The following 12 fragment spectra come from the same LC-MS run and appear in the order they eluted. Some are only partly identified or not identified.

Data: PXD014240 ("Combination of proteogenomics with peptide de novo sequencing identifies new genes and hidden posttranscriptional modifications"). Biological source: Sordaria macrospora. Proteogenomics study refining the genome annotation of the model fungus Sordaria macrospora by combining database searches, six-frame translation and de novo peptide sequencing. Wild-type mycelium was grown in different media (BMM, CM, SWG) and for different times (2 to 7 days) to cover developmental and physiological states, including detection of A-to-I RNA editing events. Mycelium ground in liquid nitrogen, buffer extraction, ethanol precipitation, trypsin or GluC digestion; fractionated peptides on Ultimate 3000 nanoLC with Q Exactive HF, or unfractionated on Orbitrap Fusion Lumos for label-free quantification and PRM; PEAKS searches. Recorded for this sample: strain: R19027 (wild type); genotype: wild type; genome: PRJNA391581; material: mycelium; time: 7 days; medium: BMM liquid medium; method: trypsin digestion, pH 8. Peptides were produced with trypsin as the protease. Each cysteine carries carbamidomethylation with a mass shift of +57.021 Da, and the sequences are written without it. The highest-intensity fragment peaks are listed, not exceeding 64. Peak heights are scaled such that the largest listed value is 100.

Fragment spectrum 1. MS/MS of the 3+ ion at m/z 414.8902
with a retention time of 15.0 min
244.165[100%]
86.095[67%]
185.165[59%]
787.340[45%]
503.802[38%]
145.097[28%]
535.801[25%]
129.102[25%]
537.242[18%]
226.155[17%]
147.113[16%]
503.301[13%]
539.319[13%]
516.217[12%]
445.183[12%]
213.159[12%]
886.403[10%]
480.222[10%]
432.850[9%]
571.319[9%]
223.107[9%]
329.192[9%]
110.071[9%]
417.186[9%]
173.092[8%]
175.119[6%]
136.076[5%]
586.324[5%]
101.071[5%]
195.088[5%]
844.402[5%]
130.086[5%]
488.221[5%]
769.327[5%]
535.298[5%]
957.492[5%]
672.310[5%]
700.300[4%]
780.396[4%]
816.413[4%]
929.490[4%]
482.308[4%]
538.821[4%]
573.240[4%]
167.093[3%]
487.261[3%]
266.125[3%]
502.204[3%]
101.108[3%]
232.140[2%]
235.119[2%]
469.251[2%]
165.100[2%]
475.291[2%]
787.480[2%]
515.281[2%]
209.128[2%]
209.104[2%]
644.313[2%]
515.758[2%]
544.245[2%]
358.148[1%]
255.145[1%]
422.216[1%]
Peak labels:
175.12  y1 +R
482.31  y4 +PLP
173.09  b2 +TA
255.15  y2-NH3
145.10  a2
86.10  imm. L/I
Sequence: TAGVM[Oxidation]Q[Deamidated]RPLPR, 0.30; else none of these, 0.70

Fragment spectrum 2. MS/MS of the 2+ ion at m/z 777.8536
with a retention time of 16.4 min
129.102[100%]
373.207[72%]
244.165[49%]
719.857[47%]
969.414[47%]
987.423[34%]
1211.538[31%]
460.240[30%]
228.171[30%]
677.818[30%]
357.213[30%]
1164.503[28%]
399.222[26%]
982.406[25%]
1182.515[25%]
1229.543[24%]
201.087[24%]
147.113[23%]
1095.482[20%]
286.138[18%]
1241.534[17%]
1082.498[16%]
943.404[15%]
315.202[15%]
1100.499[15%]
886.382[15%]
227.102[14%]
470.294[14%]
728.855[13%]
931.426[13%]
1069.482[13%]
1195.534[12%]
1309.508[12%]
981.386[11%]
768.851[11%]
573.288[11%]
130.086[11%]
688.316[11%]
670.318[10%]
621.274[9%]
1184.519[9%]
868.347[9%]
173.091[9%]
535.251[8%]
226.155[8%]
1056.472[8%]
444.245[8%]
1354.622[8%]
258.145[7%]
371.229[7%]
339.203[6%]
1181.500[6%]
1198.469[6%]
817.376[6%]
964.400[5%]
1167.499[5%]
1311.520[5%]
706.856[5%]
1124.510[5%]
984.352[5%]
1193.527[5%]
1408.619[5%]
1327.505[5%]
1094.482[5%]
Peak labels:
147.11  y1 +K
244.17  y2 +P
315.20  y3 +A
444.25  y4 +E
573.29  y5 +E
688.32  y6 +D
984.35  y8 +S[Phospho]E
1198.47  y10 +IT
228.17  b2 +VK
357.21  b3 +E
470.29  b4 +I
982.41  b8
1311.52  b11 +EEA
129.10  y1-H2O
130.09  y1-NH3
226.16  y2-H2O
886.38  y8-H3PO4
987.42  y9-H3PO4
1100.50  y10-H3PO4
1229.54  y11-H3PO4
1309.51  y11-H2O
339.20  b3-H2O
964.40  b8-H2O
728.86  parent-H3PO4 2+
768.85  parent-H2O 2+
371.23  internal KEI
Sequence: VKEITS[Phospho]EDEEAPK, 0.95

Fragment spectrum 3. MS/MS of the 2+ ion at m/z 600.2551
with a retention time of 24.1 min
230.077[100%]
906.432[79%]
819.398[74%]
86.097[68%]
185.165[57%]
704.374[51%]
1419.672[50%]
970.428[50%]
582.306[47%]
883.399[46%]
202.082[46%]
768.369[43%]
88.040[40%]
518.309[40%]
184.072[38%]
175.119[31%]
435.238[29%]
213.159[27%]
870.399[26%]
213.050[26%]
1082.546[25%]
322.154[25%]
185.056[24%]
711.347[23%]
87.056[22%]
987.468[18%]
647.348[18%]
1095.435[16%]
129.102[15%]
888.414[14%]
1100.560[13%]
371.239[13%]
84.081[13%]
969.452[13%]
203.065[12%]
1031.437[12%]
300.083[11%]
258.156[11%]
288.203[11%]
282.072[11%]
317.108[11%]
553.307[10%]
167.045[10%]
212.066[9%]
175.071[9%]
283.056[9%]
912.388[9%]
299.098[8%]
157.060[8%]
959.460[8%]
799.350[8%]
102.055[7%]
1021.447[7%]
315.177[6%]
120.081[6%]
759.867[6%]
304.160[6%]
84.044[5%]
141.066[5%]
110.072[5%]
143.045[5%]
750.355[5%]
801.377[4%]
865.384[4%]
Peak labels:
175.12  y1 +R
322.15  y2 +M[Oxidation]
435.24  y3 +I
582.31  y4 +F
711.35  y5 +E
768.37  y6 +G
883.40  y7 +N[Deamidated]
970.43  y8 +S
230.08  b2 +ND
317.11  b3 +S
258.16  y2-CH4SO
371.24  y3-CH4SO
518.31  y4-CH4SO
647.35  y5-CH4SO
704.37  y6-CH4SO
750.36  y6-H2O
819.40  y7-CH4SO
865.38  y7-H2O
906.43  y8-CH4SO
212.07  b2-H2O
213.05  b2-NH3
299.10  b3-H2O
300.08  b3-NH3
87.06  a1
202.08  a2
175.07  internal DS-CO
185.06  internal DS-H2O
203.07  internal DS
84.04  imm. E-H2O
86.10  imm. L/I
88.04  imm. D
102.06  imm. E
120.08  imm. F
Sequence: NDSN[Deamidated]GEFIM[Oxidation]R, 0.99

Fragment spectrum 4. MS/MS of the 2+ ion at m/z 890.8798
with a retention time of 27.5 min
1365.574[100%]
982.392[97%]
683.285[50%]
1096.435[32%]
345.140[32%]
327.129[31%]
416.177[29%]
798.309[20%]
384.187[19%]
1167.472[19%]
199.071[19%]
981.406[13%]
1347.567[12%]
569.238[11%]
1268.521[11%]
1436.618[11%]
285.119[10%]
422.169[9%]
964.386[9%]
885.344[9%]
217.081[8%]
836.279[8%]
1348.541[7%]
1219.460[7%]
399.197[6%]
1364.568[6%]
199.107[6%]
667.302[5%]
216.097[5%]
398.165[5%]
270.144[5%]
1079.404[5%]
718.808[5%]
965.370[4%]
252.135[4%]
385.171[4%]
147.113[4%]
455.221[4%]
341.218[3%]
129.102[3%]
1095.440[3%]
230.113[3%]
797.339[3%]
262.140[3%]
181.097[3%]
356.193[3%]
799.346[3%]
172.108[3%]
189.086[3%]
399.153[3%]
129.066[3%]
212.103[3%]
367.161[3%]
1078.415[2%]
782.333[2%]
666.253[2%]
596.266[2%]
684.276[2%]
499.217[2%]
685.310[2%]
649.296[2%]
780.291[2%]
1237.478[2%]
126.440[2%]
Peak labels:
147.11  y1 +K
262.14  y2 +D
422.17  y3 +C
569.24  y4 +F
798.31  y6 +NN[Deamidated]
885.34  y7 +S
982.39  y8 +P
1096.44  y9 +N
1167.47  y10 +A
1268.52  y11 +T
1365.57  y12 +P
683.29  y12 2+
1436.62  y13 +A
718.81  y13 2+
217.08  b2 +DT
345.14  b3 +Q
416.18  b4 +A
685.31  b7 +PTA
129.10  y1-H2O
666.25  y5-H2O
780.29  y6-H2O
964.39  y8-H2O
965.37  y8-NH3
1078.42  y9-H2O
1079.40  y9-NH3
1347.57  y12-H2O
1348.54  y12-NH3
199.07  b2-H2O
327.13  b3-H2O
398.17  b4-H2O
399.15  b4-NH3
596.27  b6-H2O
667.30  b7-H2O
782.33  b8-NH3
189.09  a2
181.10  internal PT-H2O
199.11  internal PT
212.10  internal NP
230.11  internal TQ
252.14  internal APT-H2O
270.14  internal APT
384.19  internal PTAN
Sequence: DTQAPTANPSNN[Deamidated]FCDK, 0.90; else DTQAPTANPSN[Deamidated]NFCDK, 0.05
The doubt is over which residue is modified.

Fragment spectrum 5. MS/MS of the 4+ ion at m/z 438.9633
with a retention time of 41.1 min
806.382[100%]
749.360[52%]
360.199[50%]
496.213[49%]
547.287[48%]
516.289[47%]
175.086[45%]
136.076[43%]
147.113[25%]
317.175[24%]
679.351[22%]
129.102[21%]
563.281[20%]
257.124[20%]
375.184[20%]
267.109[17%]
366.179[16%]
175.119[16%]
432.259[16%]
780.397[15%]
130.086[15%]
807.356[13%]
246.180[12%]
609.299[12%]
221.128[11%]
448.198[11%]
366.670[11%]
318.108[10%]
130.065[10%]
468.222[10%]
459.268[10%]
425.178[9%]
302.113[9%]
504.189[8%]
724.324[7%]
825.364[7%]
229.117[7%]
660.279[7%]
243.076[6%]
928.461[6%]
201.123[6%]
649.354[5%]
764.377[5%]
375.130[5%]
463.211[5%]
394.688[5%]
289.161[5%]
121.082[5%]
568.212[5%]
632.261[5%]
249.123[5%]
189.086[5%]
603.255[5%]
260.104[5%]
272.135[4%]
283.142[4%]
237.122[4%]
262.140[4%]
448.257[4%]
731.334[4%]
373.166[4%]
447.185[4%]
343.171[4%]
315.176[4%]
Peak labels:
175.12  y1 +R
289.16  y2 +N
360.20  y3 +A
459.27  y4 +V
516.29  y5 +G
679.35  y6 +Y
780.40  y7 +T
267.11  b2 +HE
425.18  b4 +TG
496.21  b5 +A
609.30  b6 +I
724.32  b7 +D
825.36  b8 +T
272.14  y2-NH3
343.17  y3-NH3
807.36  b8-H2O
468.22  a5
136.08  imm. Y
Sequence: HETGAIDTFTYGVANR isolated at M+1, 0.99

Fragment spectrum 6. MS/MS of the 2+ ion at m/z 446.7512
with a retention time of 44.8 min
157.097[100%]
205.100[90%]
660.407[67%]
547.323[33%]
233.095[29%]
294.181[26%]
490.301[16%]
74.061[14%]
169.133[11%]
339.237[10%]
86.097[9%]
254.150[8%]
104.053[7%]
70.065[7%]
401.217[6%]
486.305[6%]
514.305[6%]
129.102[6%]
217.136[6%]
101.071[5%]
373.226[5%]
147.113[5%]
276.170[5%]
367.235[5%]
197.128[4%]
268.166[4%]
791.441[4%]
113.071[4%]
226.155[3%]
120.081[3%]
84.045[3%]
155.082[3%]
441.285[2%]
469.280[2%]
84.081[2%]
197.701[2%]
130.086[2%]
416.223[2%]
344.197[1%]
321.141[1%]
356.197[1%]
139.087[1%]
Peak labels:
147.11  y1 +K
294.18  y2 +F
490.30  y4 +PV
547.32  y5 +G
660.41  y6 +L
791.44  y7 +M
233.10  b2 +TM
129.10  y1-H2O
130.09  y1-NH3
276.17  y2-H2O
74.06  a1
205.10  a2
155.08  internal GP
169.13  internal PV-CO
197.13  internal PV
254.15  internal GPV
268.17  internal LGP
344.20  internal PVF
367.24  internal LGPV
401.22  internal GPVF
70.07  imm. P
84.08  imm. K-NH3
86.10  imm. L/I
104.05  imm. M
120.08  imm. F
Sequence: TMLGPVFK, 0.99

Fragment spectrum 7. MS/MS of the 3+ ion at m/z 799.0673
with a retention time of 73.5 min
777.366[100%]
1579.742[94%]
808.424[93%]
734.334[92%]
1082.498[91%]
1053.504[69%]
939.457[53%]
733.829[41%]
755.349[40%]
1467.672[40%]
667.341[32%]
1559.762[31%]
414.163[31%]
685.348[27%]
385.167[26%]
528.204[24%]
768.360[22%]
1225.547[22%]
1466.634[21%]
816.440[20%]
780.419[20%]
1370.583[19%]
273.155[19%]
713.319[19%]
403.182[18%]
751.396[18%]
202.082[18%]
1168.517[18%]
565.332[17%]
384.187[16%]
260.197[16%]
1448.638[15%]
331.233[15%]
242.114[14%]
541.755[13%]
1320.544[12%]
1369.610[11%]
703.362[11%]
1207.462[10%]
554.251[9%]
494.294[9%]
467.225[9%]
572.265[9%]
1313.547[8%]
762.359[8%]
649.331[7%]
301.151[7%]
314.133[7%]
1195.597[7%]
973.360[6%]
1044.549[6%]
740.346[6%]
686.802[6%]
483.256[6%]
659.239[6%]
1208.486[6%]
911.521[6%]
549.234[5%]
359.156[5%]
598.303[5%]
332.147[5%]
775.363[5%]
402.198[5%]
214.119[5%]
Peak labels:
260.20  y2 +IK
331.23  y3 +A
494.29  y4 +Y
565.33  y5 +A
751.40  y7 +GE
808.42  y8 +G
939.46  y9 +M
1053.50  y10 +N
1168.52  y11 +N[Deamidated]
1225.55  y12 +G
1369.61  y14 +GS
1466.63  y15 +P
733.83  y15 2+
1579.74  y16 +L
202.08  b3 +SGG
301.15  b4 +V
402.20  b5 +T
703.36  b8 +TSL
816.44  b9 +I
1448.64  y15-H2O
384.19  b5-H2O
572.27  b7-H2O
685.35  b8-H2O
911.52  b10-H2O
273.16  a4
214.12  internal GGV
242.11  internal PGS
414.16  internal PGSGN[Deamidated]
528.20  internal PGSGN[Deamidated]N
Sequence: SGGVTTSLILPGSGN[Deamidated]NMGGEAYAIK, 0.90; else SGGVTTSLILPGSGNN[Deamidated]MGGEAYAIK, 0.05
The doubt is over which residue is modified.

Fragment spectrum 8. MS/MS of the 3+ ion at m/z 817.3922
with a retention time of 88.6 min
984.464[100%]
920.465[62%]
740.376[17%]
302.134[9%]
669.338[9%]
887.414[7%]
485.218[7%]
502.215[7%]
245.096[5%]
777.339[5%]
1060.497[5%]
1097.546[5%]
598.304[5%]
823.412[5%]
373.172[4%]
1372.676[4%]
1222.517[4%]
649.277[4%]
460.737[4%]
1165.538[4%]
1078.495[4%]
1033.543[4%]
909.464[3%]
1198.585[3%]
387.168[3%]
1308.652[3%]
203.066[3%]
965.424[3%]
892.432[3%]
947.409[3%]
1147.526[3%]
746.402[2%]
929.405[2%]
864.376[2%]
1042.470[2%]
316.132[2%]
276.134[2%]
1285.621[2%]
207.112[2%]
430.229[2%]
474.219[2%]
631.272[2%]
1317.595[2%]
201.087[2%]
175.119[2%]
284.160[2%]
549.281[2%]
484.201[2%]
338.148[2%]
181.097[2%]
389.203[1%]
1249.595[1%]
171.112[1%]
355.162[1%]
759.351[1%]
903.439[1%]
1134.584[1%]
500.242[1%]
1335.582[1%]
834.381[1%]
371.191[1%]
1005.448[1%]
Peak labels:
175.12  y1 +R
338.15  y2 +M[Dioxidation]
485.22  y3 +F
598.30  y4 +I
669.34  y5 +A
740.38  y6 +A
887.41  y7 +M[Oxidation]
984.46  y8 +P
1097.55  y9 +L
549.28  y9 2+
1198.59  y10 +T
1285.62  y11 +S
1372.68  y12 +S
203.07  b2 +SD
302.13  b3 +V
373.17  b4 +A
502.22  b5 +E
649.28  b6 +F
777.34  b7 +Q
864.38  b8 +S
965.42  b9 +T
1078.50  b10 +L
1165.54  b11 +S
823.41  y7-CH4SO
920.47  y8-CH4SO
1033.54  y9-CH4SO
1308.65  y12-CH4SO
892.43  y16-H2O 2+
355.16  b4-H2O
484.20  b5-H2O
631.27  b6-H2O
947.41  b9-H2O
1060.50  b10-H2O
1147.53  b11-H2O
474.22  a5
171.11  internal VA
201.09  internal AE
245.10  internal PM[Oxidation]
276.13  internal FQ
316.13  internal PM[Oxidation]A
387.17  internal PM[Oxidation]AA
389.20  internal STLS
430.23  internal QSTL
Sequence: SDVAEFQSTLSSTLPM[Oxidation]AAIFM[Dioxidation]R, 0.90

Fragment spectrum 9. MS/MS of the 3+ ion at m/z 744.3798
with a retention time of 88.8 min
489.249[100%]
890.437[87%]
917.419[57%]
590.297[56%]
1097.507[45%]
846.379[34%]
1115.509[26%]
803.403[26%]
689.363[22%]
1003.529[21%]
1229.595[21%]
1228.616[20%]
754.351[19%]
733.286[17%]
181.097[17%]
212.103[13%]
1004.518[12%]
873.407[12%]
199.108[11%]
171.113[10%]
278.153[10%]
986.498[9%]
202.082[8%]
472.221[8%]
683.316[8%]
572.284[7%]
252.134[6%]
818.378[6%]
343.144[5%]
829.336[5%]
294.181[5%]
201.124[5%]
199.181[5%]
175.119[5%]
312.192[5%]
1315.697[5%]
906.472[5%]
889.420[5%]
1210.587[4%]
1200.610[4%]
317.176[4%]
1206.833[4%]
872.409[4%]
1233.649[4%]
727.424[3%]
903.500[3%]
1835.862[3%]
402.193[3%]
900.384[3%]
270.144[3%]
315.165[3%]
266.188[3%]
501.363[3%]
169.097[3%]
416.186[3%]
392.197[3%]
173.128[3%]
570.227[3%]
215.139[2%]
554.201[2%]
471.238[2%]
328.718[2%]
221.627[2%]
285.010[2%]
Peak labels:
278.15  y2 +MK
392.20  y3 +N
489.25  y4 +P
590.30  y5 +T
689.36  y6 +V
803.40  y7 +N
890.44  y8 +S
1003.53  y9 +I
733.29  b6
846.38  b7 +I
917.42  b8 +A
1115.51  b10 +PT
1228.62  b11 +I
471.24  y4-H2O
472.22  y4-NH3
572.28  y5-H2O
873.41  y8-NH3
986.50  y9-NH3
1200.61  y11-NH3
829.34  b7-NH3
900.38  b8-NH3
1097.51  b10-H2O
1210.59  b11-H2O
818.38  a7
889.42  a8
169.10  internal AP
171.11  internal PT-CO
173.13  internal IS-CO
181.10  internal PT-H2O
199.11  internal PT
201.12  internal IS
202.08  internal SN
212.10  internal PN
215.14  internal TI
252.13  internal APT-H2O
270.14  internal APT
294.18  internal PTI-H2O
312.19  internal PTI
315.17  internal ISN
343.14  internal PNM
570.23  internal PN[Deamidated]GNW
683.32  internal PN[Deamidated]GNWI
Sequence: YPN[Deamidated]GNWIAPTIISNVTPNMK, 0.75; else YPNGN[Deamidated]WIAPTIISNVTPNMK, 0.20
The doubt is over which residue is modified.

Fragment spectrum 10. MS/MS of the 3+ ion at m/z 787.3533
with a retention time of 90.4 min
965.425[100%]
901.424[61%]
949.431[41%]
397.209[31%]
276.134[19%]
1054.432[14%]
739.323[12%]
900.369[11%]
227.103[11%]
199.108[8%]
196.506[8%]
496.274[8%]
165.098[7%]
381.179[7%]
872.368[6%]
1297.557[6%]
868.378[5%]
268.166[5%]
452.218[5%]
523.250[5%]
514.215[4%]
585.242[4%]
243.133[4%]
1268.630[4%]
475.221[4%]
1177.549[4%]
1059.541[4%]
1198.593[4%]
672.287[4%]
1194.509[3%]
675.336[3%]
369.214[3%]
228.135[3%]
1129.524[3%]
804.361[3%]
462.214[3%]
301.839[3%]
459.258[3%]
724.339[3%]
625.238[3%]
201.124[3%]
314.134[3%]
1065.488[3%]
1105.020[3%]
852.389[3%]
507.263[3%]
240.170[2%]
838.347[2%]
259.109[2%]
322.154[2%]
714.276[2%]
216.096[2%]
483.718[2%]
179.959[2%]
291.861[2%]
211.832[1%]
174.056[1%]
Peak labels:
381.18  y3 +SM[Oxidation]K
452.22  y4 +A
523.25  y5 +A
739.32  y7 +SE
868.38  y8 +E
965.43  y9 +P
276.13  b2 +FQ
462.21  b3 +W
900.37  b6 +YGW[Dioxidation]
1054.43  b8 +PG
459.26  y5-CH4SO
675.34  y7-CH4SO
901.42  y9-CH4SO
259.11  b2-NH3
872.37  a6
268.17  internal PGL
314.13  internal PES
397.21  internal PGLE
496.27  internal PGLEV
514.22  internal PESEA
625.24  internal WYGW[Dioxidation]
Sequence: FQWYGW[Dioxidation]PGLEVPESEAASM[Oxidation]K, 0.55; else FQW[Dioxidation]YGWPGLEVPESEAASM[Oxidation]K, 0.20; else none of these, 0.25
The doubt is over which residue is modified.

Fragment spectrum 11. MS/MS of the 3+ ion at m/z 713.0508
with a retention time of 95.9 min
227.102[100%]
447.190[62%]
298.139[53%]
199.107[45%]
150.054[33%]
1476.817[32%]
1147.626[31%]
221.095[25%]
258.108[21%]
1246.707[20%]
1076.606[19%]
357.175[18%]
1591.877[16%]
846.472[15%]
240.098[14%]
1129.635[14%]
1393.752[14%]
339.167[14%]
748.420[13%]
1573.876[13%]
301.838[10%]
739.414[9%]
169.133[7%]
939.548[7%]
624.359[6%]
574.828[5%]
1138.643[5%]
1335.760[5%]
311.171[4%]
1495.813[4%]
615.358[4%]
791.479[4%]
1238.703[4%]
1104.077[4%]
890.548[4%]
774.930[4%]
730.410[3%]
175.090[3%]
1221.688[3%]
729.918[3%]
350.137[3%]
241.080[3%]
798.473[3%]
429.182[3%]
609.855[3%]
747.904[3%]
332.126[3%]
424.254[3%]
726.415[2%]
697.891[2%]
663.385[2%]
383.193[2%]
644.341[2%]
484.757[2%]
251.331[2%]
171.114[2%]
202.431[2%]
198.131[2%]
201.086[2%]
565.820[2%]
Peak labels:
221.10  y2 +AM
350.14  y3 +E
447.19  y4 +P
258.11  b2 +EQ
357.18  b3 +V
939.55  b8
1076.61  b9 +H
1246.71  b11 +AV
1591.88  b14 +FTP
332.13  y3-H2O
429.18  y4-H2O
240.10  b2-H2O
241.08  b2-NH3
339.17  b3-H2O
1129.64  b10-H2O
1476.82  b13-H2O
1573.88  b14-H2O
171.11  internal AV
199.11  internal TP
201.09  internal EA
227.10  internal PE
298.14  internal PEA
Sequence: EQVIKDLLHAVFTPVPEAM, 0.99

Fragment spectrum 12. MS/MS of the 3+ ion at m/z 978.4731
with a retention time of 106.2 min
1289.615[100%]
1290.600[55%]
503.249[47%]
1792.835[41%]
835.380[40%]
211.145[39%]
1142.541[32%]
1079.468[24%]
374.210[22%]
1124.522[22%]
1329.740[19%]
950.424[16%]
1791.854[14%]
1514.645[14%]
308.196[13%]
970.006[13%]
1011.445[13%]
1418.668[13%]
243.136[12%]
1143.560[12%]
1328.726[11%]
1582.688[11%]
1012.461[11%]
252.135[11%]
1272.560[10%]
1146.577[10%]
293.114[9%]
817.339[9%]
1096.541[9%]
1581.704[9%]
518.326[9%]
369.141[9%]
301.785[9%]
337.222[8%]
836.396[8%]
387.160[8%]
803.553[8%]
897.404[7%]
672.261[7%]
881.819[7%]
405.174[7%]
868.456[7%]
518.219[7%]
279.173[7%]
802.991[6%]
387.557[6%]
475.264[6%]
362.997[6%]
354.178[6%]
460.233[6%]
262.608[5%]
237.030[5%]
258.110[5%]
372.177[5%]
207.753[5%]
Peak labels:
279.17  y2 +IF
950.42  y8
1079.47  y9 +E
1289.62  y11 +PL
1418.67  y12 +E
1581.70  y13 +Y
1791.85  y15 +PL
243.14  b2 +IE
372.18  b3 +E
835.38  b7
1142.54  b10 +PPI
1272.56  y11-NH3
1011.45  b9-H2O
1012.46  b9-NH3
1124.52  b10-H2O
252.14  internal GPP
308.20  internal PPI
374.21  internal PLY
503.25  internal PLYE
Sequence: IEEQFMGPPIPLYEPLEDGRNDNIF, 0.90